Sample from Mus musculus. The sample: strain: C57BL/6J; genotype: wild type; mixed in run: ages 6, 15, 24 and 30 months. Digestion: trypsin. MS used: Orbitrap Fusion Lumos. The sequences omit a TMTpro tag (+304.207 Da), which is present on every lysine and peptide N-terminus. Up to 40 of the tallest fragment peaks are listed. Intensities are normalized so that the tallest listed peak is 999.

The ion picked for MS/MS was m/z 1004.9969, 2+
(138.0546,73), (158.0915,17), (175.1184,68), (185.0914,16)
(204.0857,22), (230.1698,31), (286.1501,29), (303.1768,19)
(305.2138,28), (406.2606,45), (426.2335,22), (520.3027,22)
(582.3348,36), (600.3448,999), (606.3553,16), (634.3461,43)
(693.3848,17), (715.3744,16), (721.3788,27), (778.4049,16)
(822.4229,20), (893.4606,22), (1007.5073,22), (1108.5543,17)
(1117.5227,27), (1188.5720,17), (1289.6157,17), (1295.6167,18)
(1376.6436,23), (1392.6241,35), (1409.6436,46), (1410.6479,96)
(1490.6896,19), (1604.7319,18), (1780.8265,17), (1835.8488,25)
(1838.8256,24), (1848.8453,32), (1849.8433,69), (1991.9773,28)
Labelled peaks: 158.0915 -> y1-NH3; 175.1184 -> y1; 185.0914 -> int PS; 286.1501 -> y2-NH3; 303.1768 -> y2; 305.2138 -> whole tag; 406.2606 -> b1; 426.2335 -> int PSLQ; 520.3027 -> b2; 582.3348 -> y5-H2O; 600.3448 -> y5; 606.3553 -> a3; 634.3461 -> b3; 693.3848 -> a4; 715.3744 -> y6; 721.3788 -> b4; 822.4229 -> b5; 893.4606 -> b6; 1007.5073 -> b7; 1108.5543 -> b8; 1392.6241 -> b11-NH3; 1409.6436 -> b11
Proposed peptide: TNNSTANTGEDPSLQR [0.99]
Modifications: only the fixed ones
Elemental formula: C74[13C]7H134N24[15N]2O33
Calculated mass: 2007.9782 Da
Precursor mass error: +0.5 ppm
Share of listed intensity explained: 73%
Bonds covered: 12 of 15
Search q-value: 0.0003
Source protein: BAR/IMD domain-containing adapter protein 2-like 1 (Baiap2l1, Q9DBJ3)
Measured neutral mass: 2007.979 Da
Order taken from the database: G9-E10, P12-L14